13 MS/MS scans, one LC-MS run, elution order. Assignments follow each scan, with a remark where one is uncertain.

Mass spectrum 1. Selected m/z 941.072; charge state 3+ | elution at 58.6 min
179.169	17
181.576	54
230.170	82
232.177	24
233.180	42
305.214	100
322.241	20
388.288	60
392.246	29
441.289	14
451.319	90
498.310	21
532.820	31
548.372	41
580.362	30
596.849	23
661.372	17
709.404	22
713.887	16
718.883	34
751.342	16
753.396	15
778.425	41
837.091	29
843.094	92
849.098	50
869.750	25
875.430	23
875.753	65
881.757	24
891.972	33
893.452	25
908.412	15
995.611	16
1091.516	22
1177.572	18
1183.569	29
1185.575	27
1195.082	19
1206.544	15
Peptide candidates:
* (+304.21)-SGK(+304.21)NS(+79.97)QEDS(+79.97)EDS(+79.97)EEK(+304.21): almost certain
Fragment matches: y1 +K(+304.21) at 451.319, y2 +E at 580.362, y3 +E at 709.404, b1 +(+304.21)-S at 392.246, b3++ +GK(+304.21) at 441.289, b4 +N at 995.611, b4++ at 498.310, y4-H3PO4 at 778.425, y5-H3PO4 at 893.452, b5-H3PO4++ at 532.820, b6-H3PO4++ at 596.849, b7-H3PO4++ at 661.372, b8-H3PO4++ at 718.883, prec-H3PO4+++ at 908.412, cleaved tag at 305.214

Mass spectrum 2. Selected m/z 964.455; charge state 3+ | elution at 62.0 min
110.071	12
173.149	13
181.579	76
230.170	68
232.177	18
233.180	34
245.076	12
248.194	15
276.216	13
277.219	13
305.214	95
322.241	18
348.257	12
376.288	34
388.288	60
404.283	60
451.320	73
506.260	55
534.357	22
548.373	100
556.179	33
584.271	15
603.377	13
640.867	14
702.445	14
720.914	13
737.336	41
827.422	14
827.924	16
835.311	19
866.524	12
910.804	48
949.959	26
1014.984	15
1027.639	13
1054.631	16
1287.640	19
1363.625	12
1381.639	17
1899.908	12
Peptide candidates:
* (+304.21)-VPRPTAQPEEEDEDEVS(+79.97)M(+15.99)K(+304.21) picked at isotope +1: about even
Fragment matches: y1 +K(+304.21) at 451.320, b1 +(+304.21)-V at 404.283, b7 at 1054.631, b9++ +PE at 640.867, b12++ +EED at 827.422, y2-CH4SO at 534.357, a1 at 376.288, cleaved tag at 305.214, b12++ iso1 at 827.924

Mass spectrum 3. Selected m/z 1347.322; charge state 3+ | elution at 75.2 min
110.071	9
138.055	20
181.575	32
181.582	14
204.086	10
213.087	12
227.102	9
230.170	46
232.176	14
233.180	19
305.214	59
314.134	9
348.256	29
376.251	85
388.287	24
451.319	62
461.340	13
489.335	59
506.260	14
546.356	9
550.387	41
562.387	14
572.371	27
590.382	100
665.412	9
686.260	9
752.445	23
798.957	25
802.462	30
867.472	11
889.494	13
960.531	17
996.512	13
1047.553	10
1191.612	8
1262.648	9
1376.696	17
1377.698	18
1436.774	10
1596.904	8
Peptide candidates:
* (+304.21)-ALTPDSASSGANPESQEDAET(+79.97)PAK(+304.21)EDSDVK(+304.21) picked at isotope +1: more likely than not
* (+304.21)-ALTPDSASSGANPES(+79.97)QEDAETPAK(+304.21)EDSDVK(+304.21) picked at isotope +1: less likely
Fragment matches (top candidate): y1 +K(+304.21) at 451.319, y2 +V at 550.387, y3 +D at 665.412, y4 +S at 752.445, y5 +D at 867.472, y6 +E at 996.512, y9 +PAK(+304.21) at 1596.904, y9++ at 798.957, b1 +(+304.21)-A at 376.251, b2 +L at 489.335, b3 +T at 590.382, b5 +PD at 802.462, b6 +S at 889.494, b7 +A at 960.531, b8 +S at 1047.553, b10 +SG at 1191.612, b11 +A at 1262.648, b12 +N at 1376.696, b3-H2O at 572.371, a1 at 348.256, a2 at 461.340, a3 at 562.387, PD internal at 213.087, PE internal at 227.102, TPD internal at 314.134, PESQED internal at 686.260, cleaved tag at 305.214, b12 iso1 at 1377.698

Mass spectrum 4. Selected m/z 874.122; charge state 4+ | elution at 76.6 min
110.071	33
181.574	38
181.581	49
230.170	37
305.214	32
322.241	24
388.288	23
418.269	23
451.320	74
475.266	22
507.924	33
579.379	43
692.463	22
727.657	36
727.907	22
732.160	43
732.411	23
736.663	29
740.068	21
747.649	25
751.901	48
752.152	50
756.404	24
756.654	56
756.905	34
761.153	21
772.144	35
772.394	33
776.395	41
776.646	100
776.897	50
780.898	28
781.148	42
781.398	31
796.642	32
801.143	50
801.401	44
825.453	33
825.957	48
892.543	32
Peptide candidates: not identified

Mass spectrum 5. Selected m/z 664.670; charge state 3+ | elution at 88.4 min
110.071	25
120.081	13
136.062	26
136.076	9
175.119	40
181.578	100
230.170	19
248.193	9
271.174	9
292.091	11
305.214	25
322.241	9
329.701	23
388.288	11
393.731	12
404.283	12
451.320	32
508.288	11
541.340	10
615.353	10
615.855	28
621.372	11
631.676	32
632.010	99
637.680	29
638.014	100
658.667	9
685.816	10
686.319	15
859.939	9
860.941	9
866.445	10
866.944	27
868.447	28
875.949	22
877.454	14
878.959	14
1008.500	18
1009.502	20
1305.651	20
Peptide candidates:
* (+304.21)-QRS(+79.97)QVEEELFSVR picked at isotope +1: almost certain
Fragment matches: y1 +R at 175.119, y4 +FSV at 508.288, y5 +L at 621.372, y8 +EEE at 1008.500, b8++ at 685.816, b3-H3PO4++ at 329.701, b4-H3PO4++ at 393.731, prec-H3PO4+++ at 631.676, imm F at 120.081, cleaved tag at 305.214, prec-H3PO4+++ iso1 at 632.010, b8++ iso1 at 686.319, y8 iso1 at 1009.502

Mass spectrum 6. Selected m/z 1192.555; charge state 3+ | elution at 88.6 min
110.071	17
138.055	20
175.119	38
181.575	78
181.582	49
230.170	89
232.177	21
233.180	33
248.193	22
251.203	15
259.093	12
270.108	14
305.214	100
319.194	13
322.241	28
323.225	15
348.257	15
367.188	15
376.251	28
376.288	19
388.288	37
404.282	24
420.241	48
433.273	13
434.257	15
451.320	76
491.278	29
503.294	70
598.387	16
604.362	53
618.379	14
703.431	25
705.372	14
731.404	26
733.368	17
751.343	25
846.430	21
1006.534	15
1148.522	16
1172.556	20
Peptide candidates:
* (+304.21)-DALVSTDS(+79.97)EM(+15.99)EAGSK(+304.21)NSGEDDLDSLQR picked at isotope +2: less likely
* (+304.21)-DALVSTDSEM(+15.99)EAGS(+79.97)K(+304.21)NSGEDDLDSLQR picked at isotope +2: less likely
* (+304.21)-DALVSTDSEM(+15.99)EAGSK(+304.21)NS(+79.97)GEDDLDSLQR picked at isotope +2: less likely
* (+304.21)-DALVS(+79.97)TDSEM(+15.99)EAGSK(+304.21)NSGEDDLDSLQR picked at isotope +2: less likely
Fragment matches (top candidate): y1 +R at 175.119, y4 +SLQ at 503.294, y6 +LD at 731.404, y7 +D at 846.430, b1 +(+304.21)-D at 420.241, b2 +A at 491.278, b3 +L at 604.362, b4 +V at 703.431, b7 +STD at 1006.534, cleaved tag at 305.214

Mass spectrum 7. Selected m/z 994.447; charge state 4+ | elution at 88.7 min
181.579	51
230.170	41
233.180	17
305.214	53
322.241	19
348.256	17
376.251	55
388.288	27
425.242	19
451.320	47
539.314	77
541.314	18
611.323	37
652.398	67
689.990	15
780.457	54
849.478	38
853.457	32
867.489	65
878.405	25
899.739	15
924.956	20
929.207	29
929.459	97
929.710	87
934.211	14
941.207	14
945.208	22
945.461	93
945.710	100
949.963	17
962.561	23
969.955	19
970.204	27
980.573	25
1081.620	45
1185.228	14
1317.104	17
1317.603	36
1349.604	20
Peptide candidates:
* (+304.21)-AYLQSITPQGYS(+79.97)DS(+79.97)EERESM(+15.99)PRDGESEK(+304.21) picked at isotope +1: less likely
* (+304.21)-AYLQSITPQGYS(+79.97)DSEERES(+79.97)M(+15.99)PRDGESEK(+304.21) picked at isotope +1: less likely
* (+304.21)-AYLQSITPQGYSDS(+79.97)EERES(+79.97)M(+15.99)PRDGESEK(+304.21) picked at isotope +1: less likely
* (+304.21)-AYLQSITPQGY(+79.97)S(+79.97)DSEERESM(+15.99)PRDGESEK(+304.21) picked at isotope +1: less likely
Fragment matches (top candidate): y1 +K(+304.21) at 451.320, y5 at 853.457, y8++ +PRD at 611.323, b1 +(+304.21)-A at 376.251, b2 +Y at 539.314, b3 +L at 652.398, b4 +Q at 780.457, b5 +S at 867.489, b6 +I at 980.573, b7 +T at 1081.620, b5-H2O at 849.478, b6-H2O at 962.561, a1 at 348.256, cleaved tag at 305.214

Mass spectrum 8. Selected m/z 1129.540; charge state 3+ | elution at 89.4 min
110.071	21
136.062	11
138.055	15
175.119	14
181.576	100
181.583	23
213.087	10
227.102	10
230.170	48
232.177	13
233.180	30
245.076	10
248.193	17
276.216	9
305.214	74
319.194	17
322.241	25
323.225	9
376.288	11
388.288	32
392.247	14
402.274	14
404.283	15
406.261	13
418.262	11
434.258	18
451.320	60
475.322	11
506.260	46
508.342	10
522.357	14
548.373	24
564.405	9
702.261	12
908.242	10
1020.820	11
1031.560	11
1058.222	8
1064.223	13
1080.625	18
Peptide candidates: unknown

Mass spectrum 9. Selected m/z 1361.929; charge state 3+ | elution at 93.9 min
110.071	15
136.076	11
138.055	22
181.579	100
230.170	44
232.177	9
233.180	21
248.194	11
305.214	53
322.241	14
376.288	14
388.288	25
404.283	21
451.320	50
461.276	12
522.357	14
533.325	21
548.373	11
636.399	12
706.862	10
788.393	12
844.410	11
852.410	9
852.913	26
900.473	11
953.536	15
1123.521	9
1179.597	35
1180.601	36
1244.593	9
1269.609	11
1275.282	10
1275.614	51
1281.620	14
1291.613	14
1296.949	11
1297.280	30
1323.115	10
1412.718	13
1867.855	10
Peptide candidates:
* (+304.21)-VEYREM(+15.99)DES(+79.97)LANLSEDEYYS(+79.97)EEERNAK(+304.21) picked at isotope +1: less likely
* (+304.21)-VEYREM(+15.99)DESLANLS(+79.97)EDEYYS(+79.97)EEERNAK(+304.21) picked at isotope +1: less likely
* (+304.21)-VEYREM(+15.99)DES(+79.97)LANLS(+79.97)EDEYYSEEERNAK(+304.21) picked at isotope +1: less likely
Fragment matches (top candidate): y1 +K(+304.21) at 451.320, y2 +A at 522.357, y3 +N at 636.399, y5++ +ER at 461.276, b1 +(+304.21)-V at 404.283, b2 +E at 533.325, y11-H3PO4++ at 852.410, b7-CH4SO at 1179.597, a1 at 376.288, imm Y at 136.076, cleaved tag at 305.214, y11-H3PO4++ iso1 at 852.913, b7-CH4SO iso1 at 1180.601

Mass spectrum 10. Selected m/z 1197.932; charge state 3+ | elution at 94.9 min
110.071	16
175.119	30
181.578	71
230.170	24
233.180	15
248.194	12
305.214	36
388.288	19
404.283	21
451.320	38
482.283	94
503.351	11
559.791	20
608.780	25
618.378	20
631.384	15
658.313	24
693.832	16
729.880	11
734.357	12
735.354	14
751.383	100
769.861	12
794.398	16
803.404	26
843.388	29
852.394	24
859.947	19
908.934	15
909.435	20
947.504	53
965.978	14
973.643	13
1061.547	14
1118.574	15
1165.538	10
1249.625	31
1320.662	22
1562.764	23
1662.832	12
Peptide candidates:
* (+304.21)-RTS(+79.97)AETADVATSELLVNQASTNPVPGDGLHR picked at isotope +1: about even
* (+304.21)-RTSAET(+79.97)ADVATSELLVNQASTNPVPGDGLHR picked at isotope +1: less likely
* (+304.21)-RT(+79.97)SAETADVATSELLVNQASTNPVPGDGLHR picked at isotope +1: less likely
Fragment matches (top candidate): y1 +R at 175.119, y4 +GLH at 482.283, y7 +PGD at 751.383, y9 +PV at 947.504, y10 +N at 1061.547, y12 +ST at 1249.625, y13 +A at 1320.662, y15 +NQ at 1562.764, b8++ at 608.780, b9++ +V at 658.313, b10++ +A at 693.832, b13++ +TSE at 852.394, b14++ +L at 908.934, y7-NH3 at 734.357, b3-H3PO4 at 631.384, b8-H3PO4 at 1118.574, b8-H3PO4++ at 559.791, b11-H2O++ at 735.354, b13-H3PO4++ at 803.404, b13-H2O++ at 843.388, b14-H3PO4++ at 859.947, imm H at 110.071, cleaved tag at 305.214, b14++ iso1 at 909.435

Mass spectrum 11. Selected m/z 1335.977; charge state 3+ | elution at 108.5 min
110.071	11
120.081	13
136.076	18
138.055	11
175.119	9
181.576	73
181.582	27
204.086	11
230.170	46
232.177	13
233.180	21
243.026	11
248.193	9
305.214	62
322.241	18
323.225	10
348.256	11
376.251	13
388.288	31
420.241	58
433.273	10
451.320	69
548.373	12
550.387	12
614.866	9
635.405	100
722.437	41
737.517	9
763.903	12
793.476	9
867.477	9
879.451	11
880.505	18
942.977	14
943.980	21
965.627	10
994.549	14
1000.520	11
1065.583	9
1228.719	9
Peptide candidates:
* (+304.21)-DIK(+304.21)FDDS(+79.97)DTEQIAEEGDDNLANSASPSK(+304.21) picked at isotope +2: more likely than not
* (+304.21)-DIK(+304.21)FDDSDT(+79.97)EQIAEEGDDNLANSASPSK(+304.21) picked at isotope +2: less likely
Fragment matches (top candidate): y1 +K(+304.21) at 451.320, y3 +PS at 635.405, y4 +S at 722.437, y5 +A at 793.476, y6 +S at 880.505, y7 +N at 994.549, y8 +A at 1065.583, b1 +(+304.21)-D at 420.241, b3 +IK(+304.21) at 965.627, b8-H3PO4++ at 763.903, b11-H3PO4++ at 942.977, imm F at 120.081, cleaved tag at 305.214

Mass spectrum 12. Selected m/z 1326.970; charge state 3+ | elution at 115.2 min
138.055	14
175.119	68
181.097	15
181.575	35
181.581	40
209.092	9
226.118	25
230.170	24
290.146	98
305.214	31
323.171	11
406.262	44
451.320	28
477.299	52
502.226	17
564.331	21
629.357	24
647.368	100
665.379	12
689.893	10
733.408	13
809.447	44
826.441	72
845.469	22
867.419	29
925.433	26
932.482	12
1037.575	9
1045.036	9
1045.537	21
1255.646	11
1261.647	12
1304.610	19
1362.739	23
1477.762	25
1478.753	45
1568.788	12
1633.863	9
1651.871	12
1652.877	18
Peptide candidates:
* (+304.21)-TASTPT(+79.97)PPQT(+79.97)GGSLEPQPN(+0.98)GESPQVAVIIRPDDR picked at isotope +1: highly likely
Fragment matches: y1 +R at 175.119, y2 +D at 290.146, y4 +PD at 502.226, y12++ at 689.893, y13++ +S at 733.408, y15 +GE at 1651.871, y15++ at 826.441, y17++ +PN(+0.98) at 932.482, y19++ +PQ at 1045.036, b1 +(+304.21)-T at 406.262, b2 +A at 477.299, b3 +S at 564.331, b4 +T at 665.379, y9-NH3 at 1037.575, y15-H2O at 1633.863, b4-H2O at 647.368, b6-H3PO4 at 845.469, b6-H2O at 925.433, PQ internal at 226.118, PPQ internal at 323.171, cleaved tag at 305.214, y19++ iso1 at 1045.537, y15 iso1 at 1652.877

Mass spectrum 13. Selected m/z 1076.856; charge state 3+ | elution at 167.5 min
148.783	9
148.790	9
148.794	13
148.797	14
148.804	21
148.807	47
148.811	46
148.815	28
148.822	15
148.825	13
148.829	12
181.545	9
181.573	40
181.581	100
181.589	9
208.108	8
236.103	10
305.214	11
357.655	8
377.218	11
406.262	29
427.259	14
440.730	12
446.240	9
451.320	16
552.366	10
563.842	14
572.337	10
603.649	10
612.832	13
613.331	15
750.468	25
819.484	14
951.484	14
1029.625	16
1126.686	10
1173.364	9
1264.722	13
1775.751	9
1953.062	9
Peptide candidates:
* (+304.21)-TPS(+79.97)PLALEDTVELSS(+79.97)PPLS(+79.97)PTTK(+304.21): about even
* (+304.21)-TPS(+79.97)PLALEDTVELS(+79.97)SPPLS(+79.97)PTTK(+304.21): less likely
* (+304.21)-TPS(+79.97)PLALEDT(+79.97)VELSSPPLS(+79.97)PTTK(+304.21): less likely
Fragment matches (top candidate): y1 +K(+304.21) at 451.320, y2 +T at 552.366, y4 +PT at 750.468, y8++ at 612.832, b1 +(+304.21)-T at 406.262, b6 at 951.484, y5-H3PO4 at 819.484, y7-H3PO4 at 1029.625, y8-H3PO4 at 1126.686, y8-H3PO4++ at 563.842, b3-H3PO4 at 572.337, cleaved tag at 305.214, y8++ iso1 at 613.331

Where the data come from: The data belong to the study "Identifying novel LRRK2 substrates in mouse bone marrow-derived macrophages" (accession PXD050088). organism=Mus musculus. Enzyme used for proteolysis: trypsin. The peptide ions were fragmented by HCD; the mass spectrometer was Orbitrap Eclipse.